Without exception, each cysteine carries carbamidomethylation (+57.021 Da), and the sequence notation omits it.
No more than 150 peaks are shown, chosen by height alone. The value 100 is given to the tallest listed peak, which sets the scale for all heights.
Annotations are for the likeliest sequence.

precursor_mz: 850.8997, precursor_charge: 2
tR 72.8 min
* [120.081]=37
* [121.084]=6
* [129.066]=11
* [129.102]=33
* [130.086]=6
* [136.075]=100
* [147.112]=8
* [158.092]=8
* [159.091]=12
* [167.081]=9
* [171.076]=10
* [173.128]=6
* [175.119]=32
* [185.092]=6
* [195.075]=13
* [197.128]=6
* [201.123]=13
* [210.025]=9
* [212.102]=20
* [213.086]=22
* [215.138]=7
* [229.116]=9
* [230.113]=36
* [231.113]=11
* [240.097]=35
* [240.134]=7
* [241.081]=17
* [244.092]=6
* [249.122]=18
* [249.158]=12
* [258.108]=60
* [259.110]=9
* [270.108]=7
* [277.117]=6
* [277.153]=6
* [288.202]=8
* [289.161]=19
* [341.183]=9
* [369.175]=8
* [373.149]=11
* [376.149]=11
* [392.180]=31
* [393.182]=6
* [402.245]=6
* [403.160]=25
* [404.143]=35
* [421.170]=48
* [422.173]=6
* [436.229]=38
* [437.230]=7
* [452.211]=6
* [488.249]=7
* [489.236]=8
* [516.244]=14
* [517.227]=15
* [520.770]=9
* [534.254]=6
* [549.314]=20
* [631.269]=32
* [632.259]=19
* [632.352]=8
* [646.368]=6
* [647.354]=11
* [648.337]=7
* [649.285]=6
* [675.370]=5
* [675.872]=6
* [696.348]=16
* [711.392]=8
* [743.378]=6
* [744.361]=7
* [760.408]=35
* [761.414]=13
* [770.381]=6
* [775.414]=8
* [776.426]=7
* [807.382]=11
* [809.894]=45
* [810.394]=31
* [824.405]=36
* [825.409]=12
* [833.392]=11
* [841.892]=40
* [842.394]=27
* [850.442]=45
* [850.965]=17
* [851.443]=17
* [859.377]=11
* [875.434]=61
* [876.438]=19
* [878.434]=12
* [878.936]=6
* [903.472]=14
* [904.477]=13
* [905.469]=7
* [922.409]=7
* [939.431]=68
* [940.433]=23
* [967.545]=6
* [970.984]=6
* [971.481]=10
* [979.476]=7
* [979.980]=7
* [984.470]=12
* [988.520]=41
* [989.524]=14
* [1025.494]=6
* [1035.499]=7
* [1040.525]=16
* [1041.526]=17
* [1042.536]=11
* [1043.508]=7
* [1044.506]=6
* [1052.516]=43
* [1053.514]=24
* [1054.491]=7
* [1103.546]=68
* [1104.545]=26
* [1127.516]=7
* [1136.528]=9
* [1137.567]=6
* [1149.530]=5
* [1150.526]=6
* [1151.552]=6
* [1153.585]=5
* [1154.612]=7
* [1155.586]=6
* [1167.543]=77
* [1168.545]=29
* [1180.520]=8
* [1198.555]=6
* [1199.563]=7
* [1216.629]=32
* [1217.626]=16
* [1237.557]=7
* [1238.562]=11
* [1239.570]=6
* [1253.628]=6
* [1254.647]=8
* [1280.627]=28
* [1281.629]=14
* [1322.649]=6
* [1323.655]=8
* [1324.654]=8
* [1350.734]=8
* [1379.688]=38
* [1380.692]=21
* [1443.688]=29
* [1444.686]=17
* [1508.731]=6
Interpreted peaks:
- F immonium, 120.081
- F immonium 13C, 121.084
- Y immonium, 136.075
- y1-NH3+, 158.092
- y1+, 175.119
- LD-CO internal, 201.123
- LD internal, 229.116
- a2+, 230.113
- b2-H2O+, 240.097
- b2-NH3+, 241.081
- DQ internal, 244.092
- YL-CO internal, 249.158
- b2+, 258.108
- b2+ 13C, 259.110
- YL internal, 277.153
- y2+, 289.161
- YLD internal, 392.180
- YLD internal 13C, 393.182
- b3-H2O+, 403.160
- b3-NH3+, 404.143
- b3+, 421.170
- b3+ 13C, 422.173
- y3+, 436.229
- y3+ 13C, 437.230
- b4-H2O+, 516.244
- b4-NH3+, 517.227
- b4+, 534.254
- y4+, 549.314
- b5-H2O+, 631.269
- b5-NH3+, 632.259
- y5-CH4SO+, 632.352
- b5+, 649.285
- y5+, 696.348
- b6-H2O+, 744.361
- y6-CH4SO+, 760.408
- y6-CH4SO+ 13C, 761.414
- y6-NH3+, 807.382
- y6+, 824.405
- y6+ 13C, 825.409
- precursor-H2O++, 841.892
- precursor-H2O++ 13C, 842.394
- b7-H2O+, 859.377
- y7-CH4SO+, 875.434
- y7-CH4SO+ 13C, 876.438
- y7-NH3+, 922.409
- y7+, 939.431
- y7+ 13C, 940.433
- y8-CH4SO+, 988.520
- y8-CH4SO+ 13C, 989.524
- y8-NH3+, 1035.499
- y8+, 1052.516
- y8+ 13C, 1053.514
- y9-CH4SO+, 1103.546
- y9-CH4SO+ 13C, 1104.545
- y9-H2O+, 1149.530
- y9-NH3+, 1150.526
- y9+, 1167.543
- y9+ 13C, 1168.545
- y10-CH4SO+, 1216.629
- y10-CH4SO+ 13C, 1217.626
- y10+, 1280.627
- y10+ 13C, 1281.629
- y11-CH4SO+, 1379.688
- y11-CH4SO+ 13C, 1380.692
- y11+, 1443.688
- y11+ 13C, 1444.686
- y12-CH4SO+, 1508.731
Leading candidate: QEYLDIDQM[Oxidation]IFNR [very high, 99%]
Mods: oxidation on M9; Elemental formula: C74H113N19O25S; Calculated monoisotopic mass: 1699.7876 Da; Precursor mass error: -1.6 ppm; Bonds covered: 11 of 12; Protein: Amine oxidase [copper-containing] 3 (AOC3, Q16853); Protein positions: 174-186

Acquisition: Derived from Homo sapiens. Recorded for this sample: material: lung tissue; clinical group: lung adenocarcinoma tumor; method: nanoLC-MS/MS, Q Exactive Plus, data-dependent, label-free. The experiment used HCD for fragmentation.